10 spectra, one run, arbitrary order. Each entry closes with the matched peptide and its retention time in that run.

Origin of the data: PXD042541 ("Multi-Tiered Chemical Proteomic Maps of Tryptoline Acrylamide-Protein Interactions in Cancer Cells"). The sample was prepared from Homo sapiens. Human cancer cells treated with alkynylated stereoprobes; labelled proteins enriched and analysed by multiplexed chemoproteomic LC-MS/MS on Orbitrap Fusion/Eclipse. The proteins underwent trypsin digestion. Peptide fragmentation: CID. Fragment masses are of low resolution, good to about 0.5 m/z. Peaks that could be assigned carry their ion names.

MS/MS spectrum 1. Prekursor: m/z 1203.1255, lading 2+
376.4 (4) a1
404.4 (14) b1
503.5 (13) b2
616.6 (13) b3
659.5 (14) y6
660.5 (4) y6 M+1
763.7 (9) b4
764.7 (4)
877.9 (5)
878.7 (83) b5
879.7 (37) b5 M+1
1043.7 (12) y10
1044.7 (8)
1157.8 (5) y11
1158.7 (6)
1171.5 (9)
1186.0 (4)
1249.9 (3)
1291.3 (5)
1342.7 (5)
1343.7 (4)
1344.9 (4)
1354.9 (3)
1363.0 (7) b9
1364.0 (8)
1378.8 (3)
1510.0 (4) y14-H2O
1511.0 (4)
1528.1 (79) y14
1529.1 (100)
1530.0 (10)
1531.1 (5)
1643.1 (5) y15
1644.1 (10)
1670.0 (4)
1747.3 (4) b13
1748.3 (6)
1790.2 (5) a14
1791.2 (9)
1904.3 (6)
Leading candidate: [TMTpro]-VVIFDPSWNPATDAQAVDR (confidence 0.99)
RT: 123.9 min

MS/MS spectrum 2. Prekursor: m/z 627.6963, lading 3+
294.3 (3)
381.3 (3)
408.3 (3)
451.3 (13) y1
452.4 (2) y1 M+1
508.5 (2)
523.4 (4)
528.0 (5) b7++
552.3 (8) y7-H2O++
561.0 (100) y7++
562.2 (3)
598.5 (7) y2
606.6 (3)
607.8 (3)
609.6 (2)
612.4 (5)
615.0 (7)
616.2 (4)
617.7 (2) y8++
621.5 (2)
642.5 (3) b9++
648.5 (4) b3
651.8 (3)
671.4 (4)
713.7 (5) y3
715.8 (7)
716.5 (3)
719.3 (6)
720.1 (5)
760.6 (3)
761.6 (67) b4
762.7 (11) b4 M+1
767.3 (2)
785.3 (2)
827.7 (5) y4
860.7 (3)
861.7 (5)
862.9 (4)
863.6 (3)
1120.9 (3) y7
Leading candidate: [TMTpro]-QSQIPPVNDFK[TMTpro] (confidence 0.99)
RT: 61.3 min

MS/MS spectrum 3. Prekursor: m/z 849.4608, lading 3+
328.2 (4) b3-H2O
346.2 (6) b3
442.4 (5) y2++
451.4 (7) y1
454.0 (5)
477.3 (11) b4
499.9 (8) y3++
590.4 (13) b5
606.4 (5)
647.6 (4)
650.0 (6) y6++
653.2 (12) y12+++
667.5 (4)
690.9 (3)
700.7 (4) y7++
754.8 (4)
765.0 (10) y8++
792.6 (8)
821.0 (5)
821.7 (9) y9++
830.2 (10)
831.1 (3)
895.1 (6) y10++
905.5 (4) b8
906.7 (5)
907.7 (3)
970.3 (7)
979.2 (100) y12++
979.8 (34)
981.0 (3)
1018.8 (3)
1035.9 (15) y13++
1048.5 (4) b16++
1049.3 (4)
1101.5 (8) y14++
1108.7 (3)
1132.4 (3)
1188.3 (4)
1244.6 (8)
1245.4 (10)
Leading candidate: [Acetyl]-SSEMLPAFIETSNVDK[TMTpro]K[TMTpro] (confidence 0.99)
RT: 111.5 min

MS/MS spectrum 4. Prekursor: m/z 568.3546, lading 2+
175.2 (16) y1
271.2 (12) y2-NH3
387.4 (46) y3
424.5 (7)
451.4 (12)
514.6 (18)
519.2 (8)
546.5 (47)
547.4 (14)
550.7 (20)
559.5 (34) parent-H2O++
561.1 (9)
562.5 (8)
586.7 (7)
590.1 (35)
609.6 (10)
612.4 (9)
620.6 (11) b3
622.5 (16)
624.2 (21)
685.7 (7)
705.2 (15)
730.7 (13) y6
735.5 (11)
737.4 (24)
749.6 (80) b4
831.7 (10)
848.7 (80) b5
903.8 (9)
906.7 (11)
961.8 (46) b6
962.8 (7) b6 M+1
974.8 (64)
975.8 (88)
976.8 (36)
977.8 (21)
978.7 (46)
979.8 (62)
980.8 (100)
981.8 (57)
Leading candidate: [TMTpro]-TTLEVLR (confidence 0.90)
RT: 39.9 min

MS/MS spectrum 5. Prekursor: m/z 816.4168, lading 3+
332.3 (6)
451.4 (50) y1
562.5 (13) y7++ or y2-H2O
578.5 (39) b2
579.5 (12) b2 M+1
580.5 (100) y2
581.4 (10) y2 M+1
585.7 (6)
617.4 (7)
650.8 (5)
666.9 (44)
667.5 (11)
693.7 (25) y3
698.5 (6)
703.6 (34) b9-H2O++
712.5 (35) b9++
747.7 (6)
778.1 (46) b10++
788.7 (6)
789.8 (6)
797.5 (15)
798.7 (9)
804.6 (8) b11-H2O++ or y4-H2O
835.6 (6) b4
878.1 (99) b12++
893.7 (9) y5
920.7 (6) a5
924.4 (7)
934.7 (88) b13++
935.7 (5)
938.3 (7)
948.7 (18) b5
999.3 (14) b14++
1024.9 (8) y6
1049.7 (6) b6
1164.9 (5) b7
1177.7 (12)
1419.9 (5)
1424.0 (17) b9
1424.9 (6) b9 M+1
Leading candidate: [TMTpro]-C[Carbamidomethyl]IPC[Carbamidomethyl]ITDC[Carbamidomethyl]VMAEIEK[TMTpro] (confidence 0.99)
RT: 129.1 min

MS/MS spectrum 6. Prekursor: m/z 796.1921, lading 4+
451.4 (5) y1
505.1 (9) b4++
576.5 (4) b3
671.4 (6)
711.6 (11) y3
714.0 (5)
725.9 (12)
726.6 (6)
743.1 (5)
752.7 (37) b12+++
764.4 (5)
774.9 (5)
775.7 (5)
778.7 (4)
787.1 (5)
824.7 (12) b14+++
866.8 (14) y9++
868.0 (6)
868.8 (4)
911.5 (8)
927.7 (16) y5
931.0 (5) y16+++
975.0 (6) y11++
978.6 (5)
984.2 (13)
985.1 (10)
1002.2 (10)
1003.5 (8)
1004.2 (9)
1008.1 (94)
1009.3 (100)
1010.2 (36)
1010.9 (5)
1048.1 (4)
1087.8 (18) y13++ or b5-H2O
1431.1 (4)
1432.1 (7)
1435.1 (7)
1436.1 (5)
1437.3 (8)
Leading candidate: [TMTpro]-SLAK[TMTpro]PETDK[TMTpro]EQDSEMEK[TMTpro] (confidence 0.99)
RT: 33.1 min

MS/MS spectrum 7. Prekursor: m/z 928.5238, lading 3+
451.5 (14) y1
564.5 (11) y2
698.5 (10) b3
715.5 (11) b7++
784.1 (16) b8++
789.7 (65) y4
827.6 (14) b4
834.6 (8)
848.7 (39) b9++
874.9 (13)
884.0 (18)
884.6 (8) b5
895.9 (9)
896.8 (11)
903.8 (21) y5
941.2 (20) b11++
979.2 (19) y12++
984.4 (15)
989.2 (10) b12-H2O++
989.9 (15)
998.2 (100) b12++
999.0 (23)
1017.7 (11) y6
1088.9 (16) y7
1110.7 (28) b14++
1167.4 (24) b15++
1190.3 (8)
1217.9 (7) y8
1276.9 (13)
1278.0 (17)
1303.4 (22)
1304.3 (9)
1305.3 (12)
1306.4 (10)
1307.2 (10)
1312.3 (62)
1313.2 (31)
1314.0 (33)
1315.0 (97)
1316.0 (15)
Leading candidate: [TMTpro]-TYEEGLK[TMTpro]HEANNPQLK[TMTpro] (confidence 0.99)
RT: 32.1 min

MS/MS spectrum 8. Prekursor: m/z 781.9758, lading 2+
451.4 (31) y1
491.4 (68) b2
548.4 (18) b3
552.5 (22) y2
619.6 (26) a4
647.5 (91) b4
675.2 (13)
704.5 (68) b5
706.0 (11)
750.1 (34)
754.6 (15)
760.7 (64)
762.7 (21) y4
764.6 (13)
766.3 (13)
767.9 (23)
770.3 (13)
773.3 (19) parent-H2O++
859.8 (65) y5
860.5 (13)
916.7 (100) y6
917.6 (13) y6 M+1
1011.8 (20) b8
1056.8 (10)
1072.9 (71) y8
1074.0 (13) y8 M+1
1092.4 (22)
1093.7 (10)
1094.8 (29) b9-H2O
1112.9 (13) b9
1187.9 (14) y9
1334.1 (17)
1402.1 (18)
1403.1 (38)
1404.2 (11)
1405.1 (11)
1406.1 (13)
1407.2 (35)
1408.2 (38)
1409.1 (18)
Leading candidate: [TMTpro]-ADGVGPPLTK[TMTpro] (confidence 0.99)
RT: 45.8 min

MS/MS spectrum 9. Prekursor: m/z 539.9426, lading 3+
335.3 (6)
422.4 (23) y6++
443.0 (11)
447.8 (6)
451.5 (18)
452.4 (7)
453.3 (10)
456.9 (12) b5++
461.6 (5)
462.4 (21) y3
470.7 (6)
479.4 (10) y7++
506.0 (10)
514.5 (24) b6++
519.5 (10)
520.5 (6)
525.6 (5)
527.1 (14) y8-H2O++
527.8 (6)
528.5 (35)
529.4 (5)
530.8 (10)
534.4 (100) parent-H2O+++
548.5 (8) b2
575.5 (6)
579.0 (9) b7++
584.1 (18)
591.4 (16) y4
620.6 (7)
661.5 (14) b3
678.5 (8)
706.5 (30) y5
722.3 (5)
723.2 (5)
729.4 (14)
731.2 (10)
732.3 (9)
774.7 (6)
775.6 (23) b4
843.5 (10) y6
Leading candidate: [TMTpro]-GWLNHDETWR (confidence 0.99)
RT: 37.3 min

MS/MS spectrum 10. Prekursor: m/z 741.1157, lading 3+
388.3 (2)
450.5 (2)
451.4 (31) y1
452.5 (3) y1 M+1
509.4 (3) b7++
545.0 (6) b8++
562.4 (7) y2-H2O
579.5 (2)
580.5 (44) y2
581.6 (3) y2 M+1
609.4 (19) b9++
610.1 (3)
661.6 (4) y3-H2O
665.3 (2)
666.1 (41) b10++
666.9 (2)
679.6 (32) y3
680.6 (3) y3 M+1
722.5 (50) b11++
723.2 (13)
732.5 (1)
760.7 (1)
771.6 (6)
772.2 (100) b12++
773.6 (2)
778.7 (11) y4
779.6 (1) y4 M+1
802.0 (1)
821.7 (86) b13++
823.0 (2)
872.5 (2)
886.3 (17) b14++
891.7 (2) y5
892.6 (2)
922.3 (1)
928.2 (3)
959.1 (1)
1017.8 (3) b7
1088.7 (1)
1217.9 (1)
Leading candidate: [TMTpro]-SILNADVAELLVVEK[TMTpro] (confidence 0.99)
RT: 152.5 min